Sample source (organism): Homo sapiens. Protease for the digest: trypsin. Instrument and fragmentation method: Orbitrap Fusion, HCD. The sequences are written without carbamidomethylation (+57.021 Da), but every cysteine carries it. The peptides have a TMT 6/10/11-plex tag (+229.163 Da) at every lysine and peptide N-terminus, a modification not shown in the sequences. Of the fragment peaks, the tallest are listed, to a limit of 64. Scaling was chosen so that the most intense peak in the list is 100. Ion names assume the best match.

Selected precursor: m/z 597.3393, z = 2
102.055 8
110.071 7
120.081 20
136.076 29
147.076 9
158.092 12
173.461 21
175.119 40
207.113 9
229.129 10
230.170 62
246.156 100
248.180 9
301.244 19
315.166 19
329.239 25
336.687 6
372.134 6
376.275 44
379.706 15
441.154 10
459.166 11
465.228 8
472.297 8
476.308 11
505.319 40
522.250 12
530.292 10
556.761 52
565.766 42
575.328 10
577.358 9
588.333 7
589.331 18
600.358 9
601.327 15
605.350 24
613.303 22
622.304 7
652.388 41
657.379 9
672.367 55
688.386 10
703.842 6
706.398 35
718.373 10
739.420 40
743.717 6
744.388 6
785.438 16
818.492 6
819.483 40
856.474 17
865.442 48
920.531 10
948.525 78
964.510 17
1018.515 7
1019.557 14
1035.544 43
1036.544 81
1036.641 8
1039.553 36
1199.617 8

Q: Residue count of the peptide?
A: Residues: 8.

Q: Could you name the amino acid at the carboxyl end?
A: Arginine [R].

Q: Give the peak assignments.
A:
ion	m/z
y2	246.156
b6	948.525
tag ion	230.170
y7	865.442
b5	819.483
y1	175.119
b4	706.398
b1	329.239
b3	605.350
Imm-F	120.081
a1	301.244
y5	589.331
b7	1019.557
y1-NH3	158.092
b2	476.308
b4-H2O	688.386
y6	718.373
a6	920.531
y2-NH3	229.129
a3	577.358
Imm-E	102.055
parent-H2O++	588.333

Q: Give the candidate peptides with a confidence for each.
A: VFETLEAR
Estimated confidence: 0.99